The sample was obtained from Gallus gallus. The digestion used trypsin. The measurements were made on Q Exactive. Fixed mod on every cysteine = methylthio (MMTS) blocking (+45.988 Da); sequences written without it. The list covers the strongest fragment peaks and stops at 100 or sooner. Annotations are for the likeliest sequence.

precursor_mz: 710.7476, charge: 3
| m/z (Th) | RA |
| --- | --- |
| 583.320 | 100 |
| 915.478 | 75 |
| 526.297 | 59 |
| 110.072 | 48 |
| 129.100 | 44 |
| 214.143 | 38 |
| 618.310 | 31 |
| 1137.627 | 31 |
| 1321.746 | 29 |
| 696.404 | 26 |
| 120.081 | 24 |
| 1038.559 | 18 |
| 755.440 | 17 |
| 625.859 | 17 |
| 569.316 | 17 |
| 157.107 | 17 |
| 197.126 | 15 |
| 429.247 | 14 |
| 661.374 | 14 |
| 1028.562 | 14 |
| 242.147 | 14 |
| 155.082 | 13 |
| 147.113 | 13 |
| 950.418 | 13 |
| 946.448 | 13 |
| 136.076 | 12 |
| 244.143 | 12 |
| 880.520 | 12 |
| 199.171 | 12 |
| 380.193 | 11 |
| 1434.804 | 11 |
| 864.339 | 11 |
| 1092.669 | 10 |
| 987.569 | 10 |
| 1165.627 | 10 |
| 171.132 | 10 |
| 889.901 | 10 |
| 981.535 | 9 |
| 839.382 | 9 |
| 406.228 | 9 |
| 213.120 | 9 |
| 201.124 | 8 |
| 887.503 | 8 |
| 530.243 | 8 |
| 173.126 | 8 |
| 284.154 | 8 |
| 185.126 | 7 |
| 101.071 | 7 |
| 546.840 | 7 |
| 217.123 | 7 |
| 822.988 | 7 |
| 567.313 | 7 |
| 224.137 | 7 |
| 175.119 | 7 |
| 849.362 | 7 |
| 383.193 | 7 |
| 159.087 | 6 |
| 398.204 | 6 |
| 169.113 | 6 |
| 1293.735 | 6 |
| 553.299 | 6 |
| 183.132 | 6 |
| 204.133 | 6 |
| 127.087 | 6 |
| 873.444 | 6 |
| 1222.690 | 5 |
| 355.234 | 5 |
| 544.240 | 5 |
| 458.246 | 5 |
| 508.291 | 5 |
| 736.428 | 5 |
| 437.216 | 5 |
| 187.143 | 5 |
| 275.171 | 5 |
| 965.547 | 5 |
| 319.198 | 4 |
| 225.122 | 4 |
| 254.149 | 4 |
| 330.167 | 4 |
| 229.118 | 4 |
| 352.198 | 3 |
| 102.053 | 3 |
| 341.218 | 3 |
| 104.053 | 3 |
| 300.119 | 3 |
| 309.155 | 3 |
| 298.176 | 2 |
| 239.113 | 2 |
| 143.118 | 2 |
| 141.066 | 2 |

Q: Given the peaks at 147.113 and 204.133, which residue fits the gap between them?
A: The distance between the peaks is 57.020, which fits the residue mass of glycine (G), 57.021.

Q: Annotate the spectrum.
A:
y1	147.113
y2	204.133
y3	275.171
y5	429.247
y6	526.297
y7	583.320
y8	696.404
y10	880.520
y12	1092.669
y12 2+	546.840
y17 2+	822.988
y18 2+	887.503
y20 2+	987.569
b7	755.440
b10	1038.559
b11	1137.627
b11 2+	569.316
b12 2+	625.859
b13	1321.746
b13 2+	661.374
b14	1434.804
a2	129.100
internal PG-CO	127.087
internal PG	155.082
internal SL-CO	173.126
internal LA	185.126
internal SL	201.124
internal EV	229.118
internal GPPG	309.155
internal SLE	330.167
internal PPGAG	380.193
internal PGEV	383.193
internal PGEVLA	567.313

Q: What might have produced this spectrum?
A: GVSLELRPGEVLALLGPPGAGK (prob. 99%)
Looks chimeric with: QLLTDFCTHLPSLPDSTAK, 3+, precursor 711.68. Ions: b2 242.147, y3 319.198, b3 355.234, y4 406.228, y6 618.310, y9 915.478, y10 1028.562